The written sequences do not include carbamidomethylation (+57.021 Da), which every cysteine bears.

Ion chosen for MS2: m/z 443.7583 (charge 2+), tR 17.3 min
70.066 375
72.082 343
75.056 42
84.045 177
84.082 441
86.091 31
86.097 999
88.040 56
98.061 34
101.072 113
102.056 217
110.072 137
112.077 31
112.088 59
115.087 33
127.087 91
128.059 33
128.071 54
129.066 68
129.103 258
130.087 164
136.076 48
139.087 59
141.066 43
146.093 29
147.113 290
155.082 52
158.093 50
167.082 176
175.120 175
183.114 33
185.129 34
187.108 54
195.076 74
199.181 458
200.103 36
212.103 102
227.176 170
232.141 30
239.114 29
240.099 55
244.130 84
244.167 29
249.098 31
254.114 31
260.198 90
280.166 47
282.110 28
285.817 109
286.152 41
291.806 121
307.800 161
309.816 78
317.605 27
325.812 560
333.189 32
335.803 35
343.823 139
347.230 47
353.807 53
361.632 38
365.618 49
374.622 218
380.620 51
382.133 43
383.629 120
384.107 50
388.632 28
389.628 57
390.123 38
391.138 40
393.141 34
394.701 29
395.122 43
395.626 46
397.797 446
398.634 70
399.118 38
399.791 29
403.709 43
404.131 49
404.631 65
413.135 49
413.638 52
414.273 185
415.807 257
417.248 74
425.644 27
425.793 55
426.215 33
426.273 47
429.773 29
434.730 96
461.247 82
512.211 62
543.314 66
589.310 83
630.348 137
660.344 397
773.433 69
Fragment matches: y1+ +R 175.120 | y2+ +G 232.141 | y3+ +T 333.189 | y4+ +Q 461.247 | y5+ +Q 589.310 | y6+ +A 660.344 | y7+ +L 773.433 | b2+ +IL 227.176 | b4+ +AQ 426.273 | y1-NH3+ 158.093 | y5-H2O++ 286.152 | a2+ 199.181 | imm. Q-NH3 84.045 | imm. L/I 86.097 | imm. Q 101.072 | imm. R-NH3 112.088
Matches: {"ILAQQTGR": "99%"}
Mods: none
Monoisotopic mass: 885.5032 Da
Precursor error: -1.3 ppm
Source protein: sn-1-specific diacylglycerol lipase ABHD11 (ABHD11, Q8NFV4)
Stretches of unproven order: none

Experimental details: The sample was obtained from Homo sapiens. Sample details: time: 7 h; method: label-free. The protease here was trypsin. Fragmentation was done with HCD.